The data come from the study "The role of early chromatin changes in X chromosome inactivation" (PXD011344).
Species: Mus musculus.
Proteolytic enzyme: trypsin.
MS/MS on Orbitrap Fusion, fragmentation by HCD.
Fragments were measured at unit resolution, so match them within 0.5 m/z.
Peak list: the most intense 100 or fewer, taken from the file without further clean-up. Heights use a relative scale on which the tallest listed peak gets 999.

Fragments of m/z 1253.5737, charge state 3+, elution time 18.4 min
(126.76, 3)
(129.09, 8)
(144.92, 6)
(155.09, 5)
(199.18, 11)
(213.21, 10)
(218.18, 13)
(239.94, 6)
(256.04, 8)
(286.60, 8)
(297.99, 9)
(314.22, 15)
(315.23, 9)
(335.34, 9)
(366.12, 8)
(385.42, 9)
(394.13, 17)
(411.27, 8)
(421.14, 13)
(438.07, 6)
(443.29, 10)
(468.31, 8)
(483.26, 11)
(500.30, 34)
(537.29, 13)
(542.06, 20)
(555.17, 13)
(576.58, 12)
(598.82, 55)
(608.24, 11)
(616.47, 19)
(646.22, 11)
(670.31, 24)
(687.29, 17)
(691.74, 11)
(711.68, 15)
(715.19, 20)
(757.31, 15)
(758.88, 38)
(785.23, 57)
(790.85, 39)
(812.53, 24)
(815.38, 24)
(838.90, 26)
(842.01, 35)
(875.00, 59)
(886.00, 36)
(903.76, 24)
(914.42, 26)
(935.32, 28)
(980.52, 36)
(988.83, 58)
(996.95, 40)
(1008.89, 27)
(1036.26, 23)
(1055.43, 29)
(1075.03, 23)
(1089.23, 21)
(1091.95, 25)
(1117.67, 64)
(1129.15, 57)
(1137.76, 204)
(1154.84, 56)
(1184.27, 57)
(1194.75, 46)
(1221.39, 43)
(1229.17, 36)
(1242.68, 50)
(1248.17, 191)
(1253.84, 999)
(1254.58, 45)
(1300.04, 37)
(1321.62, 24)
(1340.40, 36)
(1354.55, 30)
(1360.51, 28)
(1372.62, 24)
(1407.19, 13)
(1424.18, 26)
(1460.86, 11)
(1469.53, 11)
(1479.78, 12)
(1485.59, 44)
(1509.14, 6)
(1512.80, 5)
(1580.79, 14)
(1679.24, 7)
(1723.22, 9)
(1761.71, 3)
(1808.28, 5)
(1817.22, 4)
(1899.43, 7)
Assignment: GKQADVADQQTTELPAENGETENQSPASEEEKEAK
Confidence: 90%
PTMs: none
Formula: C152H244N44O67
Share of listed intensity explained: 23%
Protein: Non-histone chromosomal protein HMG-14 (Hmgn1, P18608)
Position in protein: 60-94
Organism: Mus musculus
Observed mass: 3757.699 Da
What each peak is: 1137.76 y21^2, 1117.67 y10, 988.83 y18^2, 785.23 b8, 1485.59 b14, 758.88 y21^3, 1300.04 y24-H2O^2, 500.30 b5, 1354.55 b13-H2O, 838.90 y15^2, 1321.62 b25^2, 1372.62 b13, 670.31 b7, 1089.23 y20^2, 715.19 y6-H2O, 314.22 b3, 757.31 a8, 1580.79 y29^2, 218.18 y2, 483.26 b5-NH3, 1723.22 y32^2, 129.09 y1-H2O